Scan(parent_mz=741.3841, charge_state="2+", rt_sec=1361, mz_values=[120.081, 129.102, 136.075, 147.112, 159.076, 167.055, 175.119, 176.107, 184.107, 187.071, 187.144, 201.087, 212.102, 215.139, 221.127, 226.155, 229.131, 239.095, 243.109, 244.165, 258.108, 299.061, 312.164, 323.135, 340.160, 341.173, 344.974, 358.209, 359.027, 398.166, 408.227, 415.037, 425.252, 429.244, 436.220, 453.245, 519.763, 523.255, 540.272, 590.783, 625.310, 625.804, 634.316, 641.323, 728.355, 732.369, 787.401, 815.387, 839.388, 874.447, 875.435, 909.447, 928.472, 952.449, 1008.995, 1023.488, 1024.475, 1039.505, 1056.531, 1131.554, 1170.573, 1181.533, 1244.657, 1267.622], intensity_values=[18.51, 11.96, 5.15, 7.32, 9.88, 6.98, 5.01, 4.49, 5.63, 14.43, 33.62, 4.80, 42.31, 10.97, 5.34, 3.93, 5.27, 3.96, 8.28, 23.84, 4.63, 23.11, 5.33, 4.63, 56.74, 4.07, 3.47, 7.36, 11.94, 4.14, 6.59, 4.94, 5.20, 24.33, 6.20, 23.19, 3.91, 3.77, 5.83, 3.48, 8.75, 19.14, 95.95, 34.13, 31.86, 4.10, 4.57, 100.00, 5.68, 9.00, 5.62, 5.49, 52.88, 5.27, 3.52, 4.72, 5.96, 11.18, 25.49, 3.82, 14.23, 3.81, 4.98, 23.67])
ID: TLPNQLSSPDANPK, 99%
Formula: C63H104N18O23
Intensity explained: 78%
Bonds covered: 11 of 13
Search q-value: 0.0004
Cleavage: one end was not made by the enzyme
Residues whose order the peaks leave open: T1-L2, P9-D10
What each peak is: y1-H2O 129.102; y1 147.112; internal-DA-CO 159.076; internal-PN-CO 184.107; internal-DA 187.071; a2 187.144; internal-PN 212.102; b2 215.139; y2-H2O 226.155; internal-NQ 243.109; y2 244.165; internal-PNQ 340.160; y3 358.209; internal-PDAN 398.166; b4-H2O 408.227; y4 429.244; internal-LPNQ 453.245; y10-H2O^2 519.763; internal-PNQLS 540.272; y12-H2O^2 625.310; y12-NH3^2 625.804; y12^2 634.316; y6 641.323; y7 728.355; parent-H2O^2 732.369; y8 815.387; y9 928.472; y10-NH3 1039.505; y10 1056.531; y11 1170.573; y12 1267.622

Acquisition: Cleavage enzyme: trypsin. Method used for fragmentation: HCD.